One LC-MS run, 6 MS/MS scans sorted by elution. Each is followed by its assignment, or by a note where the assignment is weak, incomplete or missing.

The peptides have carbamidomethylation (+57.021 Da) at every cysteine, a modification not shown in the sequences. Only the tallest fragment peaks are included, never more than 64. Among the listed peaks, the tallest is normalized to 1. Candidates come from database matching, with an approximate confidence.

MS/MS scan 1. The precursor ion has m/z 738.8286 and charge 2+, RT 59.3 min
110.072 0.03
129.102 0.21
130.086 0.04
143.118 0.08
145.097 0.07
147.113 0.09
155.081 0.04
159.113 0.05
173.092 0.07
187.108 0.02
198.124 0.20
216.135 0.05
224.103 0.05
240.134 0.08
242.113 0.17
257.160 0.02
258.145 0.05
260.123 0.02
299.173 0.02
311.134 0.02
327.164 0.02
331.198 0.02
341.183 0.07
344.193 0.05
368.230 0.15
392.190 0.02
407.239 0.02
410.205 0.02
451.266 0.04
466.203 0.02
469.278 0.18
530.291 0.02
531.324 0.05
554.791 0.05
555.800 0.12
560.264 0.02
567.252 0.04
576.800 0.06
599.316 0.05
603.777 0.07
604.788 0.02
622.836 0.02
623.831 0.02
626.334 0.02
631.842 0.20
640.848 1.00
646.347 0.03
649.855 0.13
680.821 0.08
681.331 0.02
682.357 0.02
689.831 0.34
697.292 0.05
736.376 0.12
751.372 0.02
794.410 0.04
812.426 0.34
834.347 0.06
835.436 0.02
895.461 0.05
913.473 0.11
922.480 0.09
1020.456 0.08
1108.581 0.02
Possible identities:
1) GIS[+79.9663]KTPS[+79.9663]DRVEK - very strong, 99%
Neutral mass: 1475.643 Da
Fragment assignments:
110.072 0.03 [n/a]
129.102 0.21 [y1-H2O+]
130.086 0.04 [y1-NH3+]
143.118 0.08 [a2+]
145.097 0.07 [n/a]
147.113 0.09 [y1+]
155.081 0.04 [n/a]
159.113 0.05 [n/a]
173.092 0.07 [n/a]
187.108 0.02 [n/a]
198.124 0.20 [n/a]
216.135 0.05 [n/a]
224.103 0.05 [n/a]
240.134 0.08 [b3-H3PO4+]
242.113 0.17 [n/a]
257.160 0.02 [n/a]
258.145 0.05 [y2-H2O+]
260.123 0.02 [n/a]
299.173 0.02 [n/a]
311.134 0.02 [n/a]
327.164 0.02 [n/a]
331.198 0.02 [n/a]
341.183 0.07 [n/a]
344.193 0.05 [n/a]
368.230 0.15 [b4-H3PO4+]
392.190 0.02 [n/a]
407.239 0.02 [n/a]
410.205 0.02 [n/a]
451.266 0.04 [n/a]
466.203 0.02 [b4+]
469.278 0.18 [b5-H3PO4+]
530.291 0.02 [n/a]
531.324 0.05 [y4+]
554.791 0.05 [n/a]
555.800 0.12 [n/a]
560.264 0.02 [n/a]
567.252 0.04 [b5+]
576.800 0.06 [n/a]
599.316 0.05 [n/a]
603.777 0.07 [n/a]
604.788 0.02 [y10-H3PO4++]
622.836 0.02 [n/a]
623.831 0.02 [n/a]
626.334 0.02 [n/a]
631.842 0.20 [n/a]
640.848 1.00 [n/a]
646.347 0.03 [y5+]
649.855 0.13 [n/a]
680.821 0.08 [n/a]
681.331 0.02 [n/a]
682.357 0.02 [n/a]
689.831 0.34 [parent-H3PO4++]
697.292 0.05 [n/a]
736.376 0.12 [n/a]
751.372 0.02 [n/a]
794.410 0.04 [n/a]
812.426 0.34 [y7-H3PO4+]
834.347 0.06 [n/a]
835.436 0.02 [n/a]
895.461 0.05 [n/a]
913.473 0.11 [y8-H3PO4+]
922.480 0.09 [n/a]
1020.456 0.08 [n/a]
1108.581 0.02 [n/a]

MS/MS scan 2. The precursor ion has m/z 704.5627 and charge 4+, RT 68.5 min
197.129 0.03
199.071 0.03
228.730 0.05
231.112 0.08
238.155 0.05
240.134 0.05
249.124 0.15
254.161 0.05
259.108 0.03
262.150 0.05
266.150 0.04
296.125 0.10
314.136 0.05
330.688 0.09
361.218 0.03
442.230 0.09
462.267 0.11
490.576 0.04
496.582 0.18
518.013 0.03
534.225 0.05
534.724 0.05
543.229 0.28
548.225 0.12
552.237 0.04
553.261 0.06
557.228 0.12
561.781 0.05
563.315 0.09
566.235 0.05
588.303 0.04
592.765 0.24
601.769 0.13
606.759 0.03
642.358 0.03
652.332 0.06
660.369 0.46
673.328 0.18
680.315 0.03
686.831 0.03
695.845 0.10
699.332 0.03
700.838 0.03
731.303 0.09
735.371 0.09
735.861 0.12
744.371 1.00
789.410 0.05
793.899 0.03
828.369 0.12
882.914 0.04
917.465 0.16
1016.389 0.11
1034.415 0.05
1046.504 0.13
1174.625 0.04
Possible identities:
1) EFDKNDSES[+79.9663]PVPSEKEQEPTTVSR - moderate, 80%
2) EFDKNDS[+79.9663]ESPVPSEKEQEPTTVSR - very weak, 20%
These differ only in where the modification sits.
Neutral mass: 2814.222 Da
Fragment assignments (best match):
197.129 0.03 [internal PV]
199.071 0.03 [n/a]
228.730 0.05 [n/a]
231.112 0.08 [n/a]
238.155 0.05 [n/a]
240.134 0.05 [n/a]
249.124 0.15 [a2+]
254.161 0.05 [n/a]
259.108 0.03 [b2-H2O+]
262.150 0.05 [y2+]
266.150 0.04 [n/a]
296.125 0.10 [internal PSE-H2O]
314.136 0.05 [internal PSE]
330.688 0.09 [y6++]
361.218 0.03 [y3+]
442.230 0.09 [internal PSEK]
462.267 0.11 [y4+]
490.576 0.04 [n/a]
496.582 0.18 [y13+++]
518.013 0.03 [n/a]
534.225 0.05 [n/a]
534.724 0.05 [n/a]
543.229 0.28 [n/a]
548.225 0.12 [n/a]
552.237 0.04 [n/a]
553.261 0.06 [n/a]
557.228 0.12 [n/a]
561.781 0.05 [n/a]
563.315 0.09 [y5+]
566.235 0.05 [b10-H3PO4++]
588.303 0.04 [n/a]
592.765 0.24 [n/a]
601.769 0.13 [n/a]
606.759 0.03 [n/a]
642.358 0.03 [y6-H2O+]
652.332 0.06 [y11++]
660.369 0.46 [y6+]
673.328 0.18 [n/a]
680.315 0.03 [n/a]
686.831 0.03 [y12-H2O++]
695.845 0.10 [y12++]
699.332 0.03 [internal PSEKEQ]
700.838 0.03 [n/a]
731.303 0.09 [b6-H2O+]
735.371 0.09 [y13-H2O++]
735.861 0.12 [y13-NH3++]
744.371 1.00 [y13++]
789.410 0.05 [y7+]
793.899 0.03 [y14++]
828.369 0.12 [n/a]
882.914 0.04 [n/a]
917.465 0.16 [y8+]
1016.389 0.11 [n/a]
1034.415 0.05 [b9-H3PO4+]
1046.504 0.13 [y9+]
1174.625 0.04 [n/a]

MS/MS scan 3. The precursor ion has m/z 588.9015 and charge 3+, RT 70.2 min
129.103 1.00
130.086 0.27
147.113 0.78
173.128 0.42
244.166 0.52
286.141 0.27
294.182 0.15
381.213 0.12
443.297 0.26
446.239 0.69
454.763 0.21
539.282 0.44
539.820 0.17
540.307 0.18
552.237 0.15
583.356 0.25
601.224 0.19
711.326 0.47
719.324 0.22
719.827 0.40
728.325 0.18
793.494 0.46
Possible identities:
1) ISS[+79.9663]PVHS[+79.9663]DAGDASSFK - moderate, 65%
2) IS[+79.9663]SPVHS[+79.9663]DAGDASSFK - very weak, 25%
These differ only in where the modification sits.
Neutral mass: 1763.683 Da
Fragment assignments (best match):
129.103 1.00 [y1-H2O+]
130.086 0.27 [y1-NH3+]
147.113 0.78 [y1+]
173.128 0.42 [a2+]
244.166 0.52 [n/a]
286.141 0.27 [n/a]
294.182 0.15 [y2+]
381.213 0.12 [y3+]
443.297 0.26 [n/a]
446.239 0.69 [n/a]
454.763 0.21 [n/a]
539.282 0.44 [y5+]
539.820 0.17 [n/a]
540.307 0.18 [n/a]
552.237 0.15 [y11-H3PO4++]
583.356 0.25 [n/a]
601.224 0.19 [y11++]
711.326 0.47 [y7+]
719.324 0.22 [n/a]
719.827 0.40 [n/a]
728.325 0.18 [n/a]
793.494 0.46 [n/a]

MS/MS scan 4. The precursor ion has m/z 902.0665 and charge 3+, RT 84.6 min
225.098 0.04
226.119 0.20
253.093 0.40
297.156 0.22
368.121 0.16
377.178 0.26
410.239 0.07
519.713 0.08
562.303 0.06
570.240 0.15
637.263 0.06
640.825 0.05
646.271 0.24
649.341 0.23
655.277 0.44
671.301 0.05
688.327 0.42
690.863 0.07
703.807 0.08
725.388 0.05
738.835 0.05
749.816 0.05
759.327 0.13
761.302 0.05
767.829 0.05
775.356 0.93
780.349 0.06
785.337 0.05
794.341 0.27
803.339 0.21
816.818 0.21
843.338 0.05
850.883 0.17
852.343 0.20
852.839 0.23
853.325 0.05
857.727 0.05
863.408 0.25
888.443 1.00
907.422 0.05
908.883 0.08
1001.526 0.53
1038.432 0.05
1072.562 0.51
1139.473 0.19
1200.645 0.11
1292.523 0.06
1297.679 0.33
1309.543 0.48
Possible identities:
1) DHDQERQETST[+79.9663]PQAILSPVDSDR - moderate, 80%
2) DHDQERQETS[+79.9663]TPQAILSPVDSDR - very weak, 15%
These differ only in where the modification sits.
Neutral mass: 2703.178 Da
Fragment assignments (best match):
225.098 0.04 [a2+]
226.119 0.20 [internal PQ]
253.093 0.40 [b2+]
297.156 0.22 [internal PQA]
368.121 0.16 [b3+]
377.178 0.26 [y3+]
410.239 0.07 [internal PQAI]
519.713 0.08 [b8++]
562.303 0.06 [n/a]
570.240 0.15 [b9++]
637.263 0.06 [n/a]
640.825 0.05 [y12-NH3++]
646.271 0.24 [n/a]
649.341 0.23 [y12++]
655.277 0.44 [b11-H3PO4++]
671.301 0.05 [y6-NH3+]
688.327 0.42 [y6+]
690.863 0.07 [y13-H3PO4++]
703.807 0.08 [b12-H3PO4++]
725.388 0.05 [n/a]
738.835 0.05 [n/a]
749.816 0.05 [n/a]
759.327 0.13 [n/a]
761.302 0.05 [n/a]
767.829 0.05 [b13-H3PO4++]
775.356 0.93 [y7+]
780.349 0.06 [n/a]
785.337 0.05 [n/a]
794.341 0.27 [n/a]
803.339 0.21 [b14-H3PO4++]
816.818 0.21 [b13++]
843.338 0.05 [b14-H2O++]
850.883 0.17 [n/a]
852.343 0.20 [b14++]
852.839 0.23 [b14++ isotope]
853.325 0.05 [n/a]
857.727 0.05 [n/a]
863.408 0.25 [n/a]
888.443 1.00 [y8+]
907.422 0.05 [n/a]
908.883 0.08 [b15++]
1001.526 0.53 [y9+]
1038.432 0.05 [b8+]
1072.562 0.51 [y10+]
1139.473 0.19 [b9+]
1200.645 0.11 [n/a]
1292.523 0.06 [n/a]
1297.679 0.33 [y12+]
1309.543 0.48 [b11-H3PO4+]

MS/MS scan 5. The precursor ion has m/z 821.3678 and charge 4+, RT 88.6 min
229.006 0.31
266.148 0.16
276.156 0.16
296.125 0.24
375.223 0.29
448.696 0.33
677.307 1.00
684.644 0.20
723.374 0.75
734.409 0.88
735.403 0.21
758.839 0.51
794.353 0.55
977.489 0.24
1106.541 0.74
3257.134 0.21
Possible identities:
1) SRSPSEHDISEQYAPES[+79.9663]PVEQDPYVVEK - strong, 90%
Neutral mass: 3281.442 Da
Fragment assignments:
229.006 0.31 [n/a]
266.148 0.16 [n/a]
276.156 0.16 [y2+]
296.125 0.24 [n/a]
375.223 0.29 [y3+]
448.696 0.33 [b8++]
677.307 1.00 [b12++]
684.644 0.20 [n/a]
723.374 0.75 [n/a]
734.409 0.88 [y6+]
735.403 0.21 [n/a]
758.839 0.51 [b13++]
794.353 0.55 [b14++]
977.489 0.24 [y8+]
1106.541 0.74 [y9+]
3257.134 0.21 [n/a]

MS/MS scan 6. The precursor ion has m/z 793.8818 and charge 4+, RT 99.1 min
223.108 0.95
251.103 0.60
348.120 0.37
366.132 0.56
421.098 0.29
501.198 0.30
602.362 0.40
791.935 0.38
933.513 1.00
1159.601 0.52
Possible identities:
1) YSDYDGTSRLPS[+79.9663]PAPPKTPEPAYTVLNR - weak, 40%
2) YSDYDGTS[+79.9663]RLPSPAPPKTPEPAYTVLNR - very weak, 10%
3) YSDYDGT[+79.9663]SRLPSPAPPKTPEPAYTVLNR - very weak, 5%
These differ only in where the modification sits.
Neutral mass: 3171.498 Da
Fragment assignments (best match):
223.108 0.95 [a2+]
251.103 0.60 [b2+]
348.120 0.37 [b3-H2O+]
366.132 0.56 [b3+]
421.098 0.29 [n/a]
501.198 0.30 [n/a]
602.362 0.40 [y5+]
791.935 0.38 [y14++]
933.513 1.00 [y8+]
1159.601 0.52 [y10+]

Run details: Origin (species): Caenorhabditis elegans. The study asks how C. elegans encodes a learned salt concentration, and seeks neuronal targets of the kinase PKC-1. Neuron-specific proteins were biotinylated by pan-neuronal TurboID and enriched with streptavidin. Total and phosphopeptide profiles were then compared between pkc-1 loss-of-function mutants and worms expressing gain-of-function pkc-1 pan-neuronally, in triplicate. Conditions of this sample: material: whole animals, neuronal proteins labelled by TurboID; genotype: pan-neuronal pkc-1(A160E) gain of function; pan-neuronal TurboID; time: young adult; extract: streptavidin-enriched proteins, phosphopeptides. The enzyme used for digestion was trypsin. Precursors were fragmented using HCD; instrument: Q Exactive HF.